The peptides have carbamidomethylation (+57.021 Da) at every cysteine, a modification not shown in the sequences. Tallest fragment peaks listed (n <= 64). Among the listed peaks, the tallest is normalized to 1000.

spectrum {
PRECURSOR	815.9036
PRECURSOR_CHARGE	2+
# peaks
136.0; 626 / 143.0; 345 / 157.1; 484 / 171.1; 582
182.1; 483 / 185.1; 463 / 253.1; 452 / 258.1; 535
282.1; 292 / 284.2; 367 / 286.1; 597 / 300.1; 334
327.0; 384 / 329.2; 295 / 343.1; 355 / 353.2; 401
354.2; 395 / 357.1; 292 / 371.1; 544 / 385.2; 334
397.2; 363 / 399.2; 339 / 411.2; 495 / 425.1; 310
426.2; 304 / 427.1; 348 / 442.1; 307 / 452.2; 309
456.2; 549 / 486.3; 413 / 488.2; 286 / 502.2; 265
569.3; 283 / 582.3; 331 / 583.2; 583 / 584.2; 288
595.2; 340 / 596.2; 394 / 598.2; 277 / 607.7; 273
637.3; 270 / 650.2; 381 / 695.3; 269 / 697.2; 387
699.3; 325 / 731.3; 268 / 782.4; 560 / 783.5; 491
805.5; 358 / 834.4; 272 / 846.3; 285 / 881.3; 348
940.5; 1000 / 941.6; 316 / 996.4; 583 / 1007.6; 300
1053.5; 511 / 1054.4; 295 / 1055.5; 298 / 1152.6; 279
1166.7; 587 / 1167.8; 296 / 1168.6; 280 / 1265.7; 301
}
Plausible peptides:
  ALDAAEYFDVGILAY 99%
Mods: none
Formula: C77H111N15O24
Calculated mass: 1629.7926 Da
Mass error: +0.0 ppm
Bond coverage: 10 of 14
Organism: Trichodesmium erythraeum
Measured neutral mass: 1629.793 Da
Cleavage: one end was not made by the enzyme
Ions assigned: Imm-Y 136.0; b9 996.4; b4 371.1; a2 157.1; y1 182.1; b2 185.1; y2 253.1; b8 881.3; b3 300.1; b5 442.1; b12 1265.7; b3-H2O 282.1; b11 1152.6

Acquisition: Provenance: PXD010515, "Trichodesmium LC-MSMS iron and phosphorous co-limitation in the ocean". The sample comes from Trichodesmium erythraeum IMS101. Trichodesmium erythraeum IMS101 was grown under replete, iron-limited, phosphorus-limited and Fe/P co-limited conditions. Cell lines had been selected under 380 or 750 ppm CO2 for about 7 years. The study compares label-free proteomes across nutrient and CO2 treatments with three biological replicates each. Proteins were proteolysed with trypsin. MS/MS acquired on Orbitrap Fusion. The fragment scans are low resolution (about ±0.5 m/z).